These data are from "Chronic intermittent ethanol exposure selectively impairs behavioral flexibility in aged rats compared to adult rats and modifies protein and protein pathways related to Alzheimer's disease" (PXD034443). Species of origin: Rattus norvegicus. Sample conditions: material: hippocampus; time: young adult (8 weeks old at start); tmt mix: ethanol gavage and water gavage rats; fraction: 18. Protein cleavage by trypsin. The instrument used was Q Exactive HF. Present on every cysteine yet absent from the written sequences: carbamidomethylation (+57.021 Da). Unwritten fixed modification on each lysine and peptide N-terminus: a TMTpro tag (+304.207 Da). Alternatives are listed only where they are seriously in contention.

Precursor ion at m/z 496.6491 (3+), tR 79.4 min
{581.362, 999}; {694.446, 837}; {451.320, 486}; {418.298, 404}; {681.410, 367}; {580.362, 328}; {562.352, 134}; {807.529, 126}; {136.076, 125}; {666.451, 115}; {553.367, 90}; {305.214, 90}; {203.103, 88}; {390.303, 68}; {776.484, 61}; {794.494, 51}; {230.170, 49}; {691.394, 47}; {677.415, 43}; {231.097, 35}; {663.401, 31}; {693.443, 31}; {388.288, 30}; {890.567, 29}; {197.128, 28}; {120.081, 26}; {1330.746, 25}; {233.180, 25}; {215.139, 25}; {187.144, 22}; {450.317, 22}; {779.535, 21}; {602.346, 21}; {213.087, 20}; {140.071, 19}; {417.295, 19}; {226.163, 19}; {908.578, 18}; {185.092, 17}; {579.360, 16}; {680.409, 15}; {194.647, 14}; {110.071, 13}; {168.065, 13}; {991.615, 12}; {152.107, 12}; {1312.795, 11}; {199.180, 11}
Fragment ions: 136.076 -> Y immonium; 187.144 -> LT-CO internal; 197.128 -> LT-H2O internal; 203.103 -> TE-CO internal; 213.087 -> TE-H2O internal; 215.139 -> LT internal; 226.163 -> y1++; 231.097 -> TE internal; 305.214 -> whole tag; 390.303 -> a1; 418.298 -> b1; 451.320 -> y1; 553.367 -> a2; 562.352 -> y2-H2O; 580.362 -> y2; 581.362 -> b2; 663.401 -> y3-H2O; 666.451 -> a3; 681.410 -> y3; 694.446 -> b3; 776.484 -> y4-H2O; 779.535 -> a4; 794.494 -> y4; 807.529 -> b4; 890.567 -> b5-H2O; 908.578 -> b5
Possible identities:
1. LYLLTEK (99%)
Modified residues: only the fixed ones; Molecular formula: C58[13C]14H120N10[15N]4O18; Calculated mass: 1486.9256 Da; Precursor mass error: -0.1 ppm; Intensity explained: 90%; Cleavages seen: 6 of 6; Source protein: Thiopurine S-methyltransferase (Tpmt, Q9Z0T0); Organism: Rattus norvegicus; Neutral mass: 1486.925 Da; Order not shown by the fragments: none